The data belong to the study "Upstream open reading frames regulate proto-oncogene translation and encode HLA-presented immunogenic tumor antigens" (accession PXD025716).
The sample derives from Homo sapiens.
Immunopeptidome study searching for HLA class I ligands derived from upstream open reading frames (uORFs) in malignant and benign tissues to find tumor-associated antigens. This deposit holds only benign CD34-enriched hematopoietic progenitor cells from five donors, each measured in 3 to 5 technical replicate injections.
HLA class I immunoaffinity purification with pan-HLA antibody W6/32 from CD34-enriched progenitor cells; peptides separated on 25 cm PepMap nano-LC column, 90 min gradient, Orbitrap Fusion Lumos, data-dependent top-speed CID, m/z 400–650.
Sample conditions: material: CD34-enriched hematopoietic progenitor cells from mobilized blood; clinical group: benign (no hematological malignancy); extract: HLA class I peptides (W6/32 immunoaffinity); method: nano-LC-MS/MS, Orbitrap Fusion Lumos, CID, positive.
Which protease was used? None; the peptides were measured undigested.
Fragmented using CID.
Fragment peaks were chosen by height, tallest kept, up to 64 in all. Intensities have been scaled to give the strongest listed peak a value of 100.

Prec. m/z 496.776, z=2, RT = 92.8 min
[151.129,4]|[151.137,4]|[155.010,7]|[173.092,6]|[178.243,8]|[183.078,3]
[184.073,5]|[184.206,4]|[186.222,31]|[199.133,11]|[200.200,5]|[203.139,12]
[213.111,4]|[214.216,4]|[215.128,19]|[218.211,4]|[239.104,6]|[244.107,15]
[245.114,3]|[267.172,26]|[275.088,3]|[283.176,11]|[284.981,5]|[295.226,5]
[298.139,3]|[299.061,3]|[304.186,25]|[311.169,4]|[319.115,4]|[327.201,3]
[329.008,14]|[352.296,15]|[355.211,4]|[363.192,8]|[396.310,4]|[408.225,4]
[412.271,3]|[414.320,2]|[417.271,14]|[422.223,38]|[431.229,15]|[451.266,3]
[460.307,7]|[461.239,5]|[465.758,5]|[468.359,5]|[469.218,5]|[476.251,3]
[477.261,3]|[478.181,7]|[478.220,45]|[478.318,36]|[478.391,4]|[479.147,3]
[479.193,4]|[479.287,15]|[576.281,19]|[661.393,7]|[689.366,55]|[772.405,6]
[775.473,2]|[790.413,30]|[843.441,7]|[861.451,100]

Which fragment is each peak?
203.139 y2 +AL, 304.186 y3 +T, 417.271 y4 +L, 661.393 y6 +PF, 576.281 b5, 689.366 b6 +L, 790.413 b7 +T, 861.451 b8 +A, 772.405 b7-H2O, 843.441 b8-H2O

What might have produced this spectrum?
SPFPFLTAL, probability 99%

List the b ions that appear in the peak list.
b5, b6, b7 and b8.